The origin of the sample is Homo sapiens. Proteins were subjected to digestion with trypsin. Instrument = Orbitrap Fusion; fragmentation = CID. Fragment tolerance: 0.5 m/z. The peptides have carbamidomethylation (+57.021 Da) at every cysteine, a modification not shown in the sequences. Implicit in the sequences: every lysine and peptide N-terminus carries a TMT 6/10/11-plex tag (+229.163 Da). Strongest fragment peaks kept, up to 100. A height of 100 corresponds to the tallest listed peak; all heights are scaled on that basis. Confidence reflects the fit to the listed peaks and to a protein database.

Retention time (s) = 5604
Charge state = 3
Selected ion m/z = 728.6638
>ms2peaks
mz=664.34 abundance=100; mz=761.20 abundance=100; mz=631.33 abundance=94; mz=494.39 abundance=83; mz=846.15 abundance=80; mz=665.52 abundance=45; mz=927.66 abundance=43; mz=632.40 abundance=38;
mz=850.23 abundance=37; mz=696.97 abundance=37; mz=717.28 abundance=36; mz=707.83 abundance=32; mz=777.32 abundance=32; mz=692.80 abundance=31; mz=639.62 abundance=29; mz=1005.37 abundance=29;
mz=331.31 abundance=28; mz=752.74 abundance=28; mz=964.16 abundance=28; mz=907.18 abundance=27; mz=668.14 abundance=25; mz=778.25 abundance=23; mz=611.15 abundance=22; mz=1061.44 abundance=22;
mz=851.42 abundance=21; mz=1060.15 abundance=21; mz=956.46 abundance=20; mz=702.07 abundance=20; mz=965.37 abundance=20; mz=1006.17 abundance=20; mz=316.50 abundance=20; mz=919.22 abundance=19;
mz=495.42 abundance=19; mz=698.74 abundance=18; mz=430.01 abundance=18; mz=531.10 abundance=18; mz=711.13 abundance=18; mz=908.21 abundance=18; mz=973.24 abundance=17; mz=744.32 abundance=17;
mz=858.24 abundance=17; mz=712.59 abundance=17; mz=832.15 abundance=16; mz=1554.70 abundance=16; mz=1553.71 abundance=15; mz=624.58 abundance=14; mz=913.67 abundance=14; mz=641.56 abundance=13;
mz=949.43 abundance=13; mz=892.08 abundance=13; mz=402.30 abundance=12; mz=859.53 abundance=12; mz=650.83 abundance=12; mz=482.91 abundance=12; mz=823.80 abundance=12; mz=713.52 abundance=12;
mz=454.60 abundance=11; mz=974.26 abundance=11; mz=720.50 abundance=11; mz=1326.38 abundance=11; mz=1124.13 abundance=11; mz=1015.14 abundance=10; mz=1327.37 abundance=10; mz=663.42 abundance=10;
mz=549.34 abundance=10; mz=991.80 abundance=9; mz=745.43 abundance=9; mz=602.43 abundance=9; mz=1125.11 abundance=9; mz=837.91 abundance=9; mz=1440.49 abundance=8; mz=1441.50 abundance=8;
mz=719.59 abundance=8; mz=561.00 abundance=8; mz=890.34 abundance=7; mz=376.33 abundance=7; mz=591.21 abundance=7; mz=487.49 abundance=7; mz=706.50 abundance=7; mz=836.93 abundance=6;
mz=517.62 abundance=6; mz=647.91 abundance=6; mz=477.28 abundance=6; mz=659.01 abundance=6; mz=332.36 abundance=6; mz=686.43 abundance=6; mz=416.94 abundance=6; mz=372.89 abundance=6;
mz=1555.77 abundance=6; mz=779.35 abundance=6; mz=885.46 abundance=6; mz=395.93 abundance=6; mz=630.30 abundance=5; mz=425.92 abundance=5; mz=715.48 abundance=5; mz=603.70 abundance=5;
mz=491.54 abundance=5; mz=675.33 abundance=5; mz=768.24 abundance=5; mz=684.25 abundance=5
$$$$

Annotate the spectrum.
331.31 = y3; 372.89 = y6++; 402.30 = b2; 430.01 = y7++; 477.28 = y4-NH3; 487.49 = y8++; 494.39 = y4; 495.42 = y4 M+1; 549.34 = b3; 611.15 = y10++; 630.30 = y11-H2O++; 631.33 = y5; 632.40 = y5 M+1; 639.62 = y11++; 659.01 = y12-H2O++; 664.34 = b4; 665.52 = b4 M+1; 668.14 = y12++; 744.32 = y6; 745.43 = y6 M+1; 761.20 = y13++; 768.24 = b12-H2O++; 777.32 = b12++; 836.93 = b13-H2O++; 846.15 = b13++; 850.23 = b5; 851.42 = b5 M+1; 858.24 = y7; 892.08 = y15++; 927.66 = b14++; 949.43 = y16++; 1005.37 = b16++; 1326.38 = b10; 1327.37 = b10 M+1; 1440.49 = b11; 1441.50 = b11 M+1; 1553.71 = b12; 1554.70 = b12 M+1

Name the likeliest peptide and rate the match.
{"GDFDWGGCSDNIHYGVR": "almost certain"}

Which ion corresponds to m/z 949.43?
The annotation at m/z 949.43 is y16++, which stands for the last 16 residues (DFDWGGCSDNIHYGVR), charge 2+.

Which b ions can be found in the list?
b2, b3, b4, b5, b10, b11, b12, b13, b14 and b16.